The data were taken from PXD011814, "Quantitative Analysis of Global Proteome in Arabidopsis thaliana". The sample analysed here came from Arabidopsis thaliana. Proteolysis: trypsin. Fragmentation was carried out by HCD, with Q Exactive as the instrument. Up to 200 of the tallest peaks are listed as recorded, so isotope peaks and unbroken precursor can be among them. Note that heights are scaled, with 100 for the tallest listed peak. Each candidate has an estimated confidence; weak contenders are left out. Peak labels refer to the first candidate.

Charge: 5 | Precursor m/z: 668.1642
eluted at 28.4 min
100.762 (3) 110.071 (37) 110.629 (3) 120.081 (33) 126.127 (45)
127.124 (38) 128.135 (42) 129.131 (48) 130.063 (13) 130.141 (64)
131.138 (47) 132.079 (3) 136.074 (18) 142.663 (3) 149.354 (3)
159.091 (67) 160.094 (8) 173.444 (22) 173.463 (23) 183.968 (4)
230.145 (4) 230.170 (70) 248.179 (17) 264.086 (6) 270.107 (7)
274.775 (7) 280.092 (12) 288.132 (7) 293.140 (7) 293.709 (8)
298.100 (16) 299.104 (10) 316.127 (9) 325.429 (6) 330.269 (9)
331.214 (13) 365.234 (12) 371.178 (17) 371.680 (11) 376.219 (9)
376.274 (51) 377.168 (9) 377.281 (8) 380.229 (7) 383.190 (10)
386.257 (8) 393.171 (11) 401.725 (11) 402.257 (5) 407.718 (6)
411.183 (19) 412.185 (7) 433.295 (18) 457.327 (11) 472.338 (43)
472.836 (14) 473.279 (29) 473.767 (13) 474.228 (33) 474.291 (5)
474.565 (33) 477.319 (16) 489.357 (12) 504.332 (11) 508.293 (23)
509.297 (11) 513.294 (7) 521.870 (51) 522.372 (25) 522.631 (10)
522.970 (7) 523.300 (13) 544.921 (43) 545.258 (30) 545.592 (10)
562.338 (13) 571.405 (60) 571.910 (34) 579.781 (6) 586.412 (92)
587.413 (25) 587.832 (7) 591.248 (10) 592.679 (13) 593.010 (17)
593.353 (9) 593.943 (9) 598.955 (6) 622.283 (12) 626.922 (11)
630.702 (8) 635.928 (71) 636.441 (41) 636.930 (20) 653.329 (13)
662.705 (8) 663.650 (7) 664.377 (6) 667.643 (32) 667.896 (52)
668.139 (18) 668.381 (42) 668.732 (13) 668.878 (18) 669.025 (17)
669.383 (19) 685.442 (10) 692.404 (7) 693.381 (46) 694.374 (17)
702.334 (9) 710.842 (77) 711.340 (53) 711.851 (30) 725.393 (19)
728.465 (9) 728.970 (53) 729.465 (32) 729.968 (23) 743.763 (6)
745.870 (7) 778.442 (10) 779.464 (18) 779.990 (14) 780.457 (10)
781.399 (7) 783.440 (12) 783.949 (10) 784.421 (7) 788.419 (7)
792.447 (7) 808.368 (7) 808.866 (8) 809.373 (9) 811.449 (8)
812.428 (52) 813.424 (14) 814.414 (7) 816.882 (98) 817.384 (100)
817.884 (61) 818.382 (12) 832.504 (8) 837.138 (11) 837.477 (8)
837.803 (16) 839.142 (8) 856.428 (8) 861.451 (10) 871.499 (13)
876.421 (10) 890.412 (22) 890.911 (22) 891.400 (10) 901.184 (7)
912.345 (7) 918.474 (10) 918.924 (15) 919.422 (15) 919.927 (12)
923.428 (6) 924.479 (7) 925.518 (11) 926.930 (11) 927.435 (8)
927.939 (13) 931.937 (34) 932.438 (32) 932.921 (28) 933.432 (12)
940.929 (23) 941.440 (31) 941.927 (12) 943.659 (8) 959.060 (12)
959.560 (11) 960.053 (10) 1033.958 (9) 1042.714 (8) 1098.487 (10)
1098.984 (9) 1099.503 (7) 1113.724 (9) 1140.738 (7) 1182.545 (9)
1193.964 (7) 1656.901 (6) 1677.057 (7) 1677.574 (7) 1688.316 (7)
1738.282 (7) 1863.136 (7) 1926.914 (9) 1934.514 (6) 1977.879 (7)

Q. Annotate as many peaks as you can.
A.
  376.274 y1 +K[+229.1629]
  489.357 y2 +L
  586.412 y3 +P
  293.709 y3++
  943.659 y4 +K[+229.1629]
  472.338 y4++
  1042.714 y5 +V
  521.870 y5++
  571.405 y6++ +V
  635.928 y7++ +E
  728.970 y8++ +W
  959.060 y12++
  331.214 b1 +[+229.1629]-T
  402.257 b2 +A
  693.381 b5 +AYG
  653.329 b10++
  710.842 b11++ +D
  474.228 b11+++
  816.882 b13++ +PD
  544.921 b13+++
  890.412 b14++ +F
  593.943 b14+++
  940.929 b15++ +T
  1033.958 b16++ +W
  1098.487 b17++ +E
  626.922 y7-H2O++
  812.428 b6-H2O
  702.334 b11-NH3++
  808.368 b13-NH3++
  931.937 b15-H2O++
  288.132 TW internal
  316.127 WE internal
  685.442 EVVK[+229.1629] internal
  110.071 imm. H
  120.081 imm. F
  136.074 imm. Y
  159.091 imm. W
  230.170 tag ion
  126.127 reporter
  127.124 reporter
  128.135 reporter
  129.131 reporter
  130.141 reporter
  131.138 reporter
  160.094 imm. W iso1
  377.281 y1 iso1
  472.836 y4++ iso1
  474.565 b11+++ iso1
  522.372 y5++ iso1
  545.258 b13+++ iso1
  545.592 b13+++ iso2
  571.910 y6++ iso1
  587.413 y3 iso1
  711.340 b11++ iso1
  808.866 b13-NH3++ iso1
  809.373 b13-NH3++ iso2
  813.424 b6-H2O iso1
  817.384 b13++ iso1
  817.884 b13++ iso2
  818.382 b13++ iso3
  890.911 b14++ iso1
  932.438 b15-H2O++ iso1
  941.440 b15++ iso1
  959.560 y12++ iso1
  960.053 y12++ iso2
  1098.984 b17++ iso1

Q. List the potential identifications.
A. [+229.1629]-TAAYGHFGRDDPDFTWEVVK[+229.1629]PLK[+229.1629] (0.99)